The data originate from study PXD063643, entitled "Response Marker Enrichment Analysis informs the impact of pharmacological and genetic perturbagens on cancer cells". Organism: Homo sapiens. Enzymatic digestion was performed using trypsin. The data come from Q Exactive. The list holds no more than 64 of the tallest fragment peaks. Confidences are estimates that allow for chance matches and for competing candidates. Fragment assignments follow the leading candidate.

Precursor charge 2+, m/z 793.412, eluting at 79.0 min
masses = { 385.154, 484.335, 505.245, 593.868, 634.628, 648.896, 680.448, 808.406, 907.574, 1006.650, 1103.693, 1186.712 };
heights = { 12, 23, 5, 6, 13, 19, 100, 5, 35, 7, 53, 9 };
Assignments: 680.448 y(6)+, 1103.693 y(10)+, 907.574 y(8)+, 385.154 b(3)-H3PO4+, 1186.712 y(11)-H3PO4+, 1006.650 y(9)+, 593.868 y(11)-H3PO4++, 808.406 b(7)-H3PO4+
Rank 1: (+42.01)-MQT(+79.97)PVNIPVPVLR, strong
Modified residues: acetylation on the N-terminus and phosphorylation on T3
Monoisotopic mass: 1584.8099 Da
Protein: Gem-associated protein 7 (GEMIN7, Q9H840)
Residues: 1-13
Observed mass: 1584.809 Da
Residues the ladder does not order: M1-T3, N6-I7, P8-R13